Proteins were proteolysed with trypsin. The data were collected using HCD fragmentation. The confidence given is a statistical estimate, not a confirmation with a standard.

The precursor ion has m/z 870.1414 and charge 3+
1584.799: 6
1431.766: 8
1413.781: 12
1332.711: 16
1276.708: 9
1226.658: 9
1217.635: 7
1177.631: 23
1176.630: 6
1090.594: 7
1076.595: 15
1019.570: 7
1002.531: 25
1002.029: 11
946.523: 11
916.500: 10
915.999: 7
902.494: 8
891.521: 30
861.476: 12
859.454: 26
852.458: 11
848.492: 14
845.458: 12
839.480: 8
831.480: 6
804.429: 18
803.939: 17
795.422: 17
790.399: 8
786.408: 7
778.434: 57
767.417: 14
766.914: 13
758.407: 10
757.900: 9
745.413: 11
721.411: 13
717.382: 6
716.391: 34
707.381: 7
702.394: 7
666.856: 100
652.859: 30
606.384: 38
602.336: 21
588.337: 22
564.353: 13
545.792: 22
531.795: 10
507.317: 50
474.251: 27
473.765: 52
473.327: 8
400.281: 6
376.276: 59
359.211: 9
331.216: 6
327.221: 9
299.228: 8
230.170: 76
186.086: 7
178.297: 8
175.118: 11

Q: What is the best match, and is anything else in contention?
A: (+229.16)-EDK(+229.16)DGSLEVTGQLGDVMK(+229.16)
How sure: 99%

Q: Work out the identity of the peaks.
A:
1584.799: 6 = unknown
1431.766: 8 = b9
1413.781: 12 = b9-H2O
1332.711: 16 = b8
1276.708: 9 = y10
1226.658: 9 = unknown
1217.635: 7 = unknown
1177.631: 23 = y9
1176.630: 6 = unknown
1090.594: 7 = unknown
1076.595: 15 = y8
1019.570: 7 = y7
1002.531: 25 = b15^2+ isotope
1002.029: 11 = b15^2+
946.523: 11 = b4
916.500: 10 = b13^2+ isotope
915.999: 7 = b13^2+
902.494: 8 = unknown
891.521: 30 = y6
861.476: 12 = unknown
859.454: 26 = b12^2+
852.458: 11 = unknown
848.492: 14 = unknown
845.458: 12 = unknown
839.480: 8 = unknown
831.480: 6 = unknown
804.429: 18 = unknown
803.939: 17 = unknown
795.422: 17 = b11^2+
790.399: 8 = unknown
786.408: 7 = b11-H2O^2+
778.434: 57 = y5
767.417: 14 = b10^2+ isotope
766.914: 13 = b10^2+
758.407: 10 = b10-NH3^2+
757.900: 9 = b10-H2O^2+
745.413: 11 = unknown
721.411: 13 = y4
717.382: 6 = unknown
716.391: 34 = b9^2+
707.381: 7 = b9-H2O^2+
702.394: 7 = unknown
666.856: 100 = b8^2+
652.859: 30 = unknown
606.384: 38 = y3
602.336: 21 = b7^2+
588.337: 22 = unknown
564.353: 13 = unknown
545.792: 22 = b6^2+
531.795: 10 = unknown
507.317: 50 = y2
474.251: 27 = unknown
473.765: 52 = b4^2+
473.327: 8 = unknown
400.281: 6 = unknown
376.276: 59 = y1
359.211: 9 = b1
331.216: 6 = a1
327.221: 9 = unknown
299.228: 8 = unknown
230.170: 76 = tag ion
186.086: 7 = internal GQ
178.297: 8 = unknown
175.118: 11 = unknown

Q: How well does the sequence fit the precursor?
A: Calc. m/z 870.1417, error -0.4 ppm.